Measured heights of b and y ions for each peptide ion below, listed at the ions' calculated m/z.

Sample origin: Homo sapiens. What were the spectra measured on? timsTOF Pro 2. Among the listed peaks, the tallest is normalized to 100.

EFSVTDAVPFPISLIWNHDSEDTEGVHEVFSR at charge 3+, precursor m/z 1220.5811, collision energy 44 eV
364.150   100 <b3>; 564.266   48 <b5>; 679.293   66 <b6>; 774.389   56 <y6>; 849.399   23 <b8>; 1128.552   11 <b20++>; 1160.569   50 <y10>; 1406.172   55 <y24++>

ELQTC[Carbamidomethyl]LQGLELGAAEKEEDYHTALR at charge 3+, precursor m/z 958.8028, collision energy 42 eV
371.193   25 <b3>; 460.288   61 <y4>; 632.271   6 <b5>; 760.410   47 <y6>; 795.381   29 <y14++>; 851.923   60 <y15++>; 873.413   52 <b7>; 875.437   15 <y7>;
916.445   43 <y16++>; 930.435   56 <b8>; 972.987   32 <y17++>; 1001.497   40 <y18++>; 1004.480   19 <y8>; 1057.999   43 <b19++>; 1065.527   64 <y19++>; 1122.069   37 <y20++>;
1202.084   35 <y21++>; 1252.608   100 <y22++>; 1261.617   35 <y10>; 1316.637   30 <y23++>; 1390.660   27 <y11>; 1589.755   30 <y14>

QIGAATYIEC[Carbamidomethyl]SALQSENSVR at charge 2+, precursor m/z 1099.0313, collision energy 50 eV
441.246   45 <b5>; 818.441   91 <b8>; 819.396   53 <y7>; 932.480   54 <y8>; 947.483   100 <b9>; 1003.517   22 <y9>; 1250.579   53 <y11>; 1379.622   62 <y12>

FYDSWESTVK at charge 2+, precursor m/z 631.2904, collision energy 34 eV
426.166   80 <b3>; 434.261   45 <y4>; 513.198   61 <b4>; 563.304   56 <y5>; 749.383   65 <y6>; 836.415   100 <y7>; 951.442   23 <y8>; 1114.505   29 <y9>

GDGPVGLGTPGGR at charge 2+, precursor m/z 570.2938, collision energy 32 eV
386.215   52 <y4>; 544.284   98 <y6>; 596.304   40 <b7>; 653.325   38 <b8>; 657.368   38 <y7>; 714.389   91 <y8>; 754.373   100 <b9>; 813.458   39 <y9>;
908.447   23 <b11>; 910.510   15 <y10>

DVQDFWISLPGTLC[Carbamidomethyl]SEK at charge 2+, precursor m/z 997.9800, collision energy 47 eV
343.161   76 <b3>; 458.188   60 <b4>; 523.218   51 <y4>; 605.257   91 <b5>; 737.350   44 <y6>; 791.336   80 <b6>; 794.371   41 <y7>; 891.424   100 <y8>;
904.420   43 <b7>; 991.452   5 <b8>; 1004.508   90 <y9>; 1091.540   83 <y10>; 1204.624   63 <y11>; 1390.703   30 <y12>; 1652.799   19 <y14>

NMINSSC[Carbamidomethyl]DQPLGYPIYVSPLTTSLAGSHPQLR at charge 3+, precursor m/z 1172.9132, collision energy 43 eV
473.218   70 <b4>; 513.314   100 <y4>; 782.926   40 <y15++>; 794.427   53 <y7>; 807.312   32 <b7>; 865.464   55 <y8>; 913.992   68 <y17++>; 970.534   71 <y18++>;
1019.060   27 <y19++>; 1050.398   50 <b9>; 1100.592   80 <y20++>; 1147.451   36 <b10>; 1298.200   5 <y24++>

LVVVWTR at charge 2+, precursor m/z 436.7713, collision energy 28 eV
276.167   49 <y2>; 462.246   91 <y3>; 561.314   100 <y4>; 660.383   93 <y5>; 759.451   14 <y6>

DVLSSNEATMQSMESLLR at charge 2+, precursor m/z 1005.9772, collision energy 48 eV
288.203   45 <y2>; 328.187   46 <b3>; 401.287   72 <y3>; 415.219   51 <b4>; 488.319   43 <y4>; 617.362   17 <y5>; 745.336   100 <b7>; 748.402   19 <y6>;
816.373   36 <b8>; 835.434   40 <y7>; 963.493   89 <y8>; 1048.462   12 <b10>; 1094.533   31 <y9>; 1176.520   56 <b11>; 1195.581   21 <y10>; 1266.618   23 <y11>;
1395.661   34 <y12>; 1683.768   12 <y15>

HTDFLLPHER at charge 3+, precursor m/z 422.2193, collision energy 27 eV
304.162   35 <y2>; 354.141   36 <b3>; 441.220   32 <y3>; 501.209   33 <b4>; 538.273   100 <y4>; 564.296   38 <y9++>; 614.293   51 <b5>; 651.357   39 <y5>;
727.377   49 <b6>; 764.441   27 <y6>